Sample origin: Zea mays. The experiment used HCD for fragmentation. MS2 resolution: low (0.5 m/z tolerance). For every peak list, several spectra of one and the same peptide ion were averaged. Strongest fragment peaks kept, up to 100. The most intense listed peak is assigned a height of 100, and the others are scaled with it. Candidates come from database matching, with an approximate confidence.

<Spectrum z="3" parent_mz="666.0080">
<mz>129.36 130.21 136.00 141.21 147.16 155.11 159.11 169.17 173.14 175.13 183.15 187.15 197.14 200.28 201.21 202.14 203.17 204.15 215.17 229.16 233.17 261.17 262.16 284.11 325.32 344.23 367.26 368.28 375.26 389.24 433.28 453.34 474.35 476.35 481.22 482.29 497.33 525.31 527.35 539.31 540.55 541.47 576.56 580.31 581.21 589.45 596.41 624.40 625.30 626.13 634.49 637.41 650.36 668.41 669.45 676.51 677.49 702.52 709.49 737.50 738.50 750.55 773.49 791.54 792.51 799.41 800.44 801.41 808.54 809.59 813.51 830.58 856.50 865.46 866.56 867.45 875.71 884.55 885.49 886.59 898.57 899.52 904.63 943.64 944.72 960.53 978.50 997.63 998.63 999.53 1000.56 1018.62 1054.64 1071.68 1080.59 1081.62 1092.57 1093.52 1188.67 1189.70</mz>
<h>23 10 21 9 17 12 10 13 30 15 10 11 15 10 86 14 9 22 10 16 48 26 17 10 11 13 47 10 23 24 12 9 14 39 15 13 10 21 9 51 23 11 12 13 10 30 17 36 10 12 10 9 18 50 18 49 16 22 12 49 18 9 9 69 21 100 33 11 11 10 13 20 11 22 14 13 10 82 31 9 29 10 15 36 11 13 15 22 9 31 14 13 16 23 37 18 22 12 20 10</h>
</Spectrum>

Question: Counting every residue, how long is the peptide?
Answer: 18 amino acid residues.

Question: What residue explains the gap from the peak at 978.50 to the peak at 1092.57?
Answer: Subtraction gives 114.07, which matches the residue mass of asparagine (N) (114.04).

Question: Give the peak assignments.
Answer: 175.13 is y1 +R, 375.26 is y3 +SL, 476.35 is y4 +T, 589.45 is y5 +L, 676.51 is y6 +S, 791.54 is y7 +D, 904.63 is y8 +I, 1018.62 is y9 +N, 884.55 is y16++, 229.16 is b2 +DI, 344.23 is b3 +D, 865.46 is b8, 433.28 is b8++, 978.50 is b9 +I, 1092.57 is b10 +N, 773.49 is y7-H2O, 960.53 is b9-H2O, 201.21 is a2, 1188.67 is y11 or b11-NH3, 677.49 is y6 iso1, 792.51 is y7 iso1, 866.56 is b8 iso1, 1093.52 is b10 iso1

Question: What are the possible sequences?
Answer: DIDNNHVGINIDSLTSLR
Estimated probability: 99%

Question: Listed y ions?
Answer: y1, y3, y4, y5, y6, y7, y8, y9 and y16.

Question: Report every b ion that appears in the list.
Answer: b2, b3, b8, b9 and b10.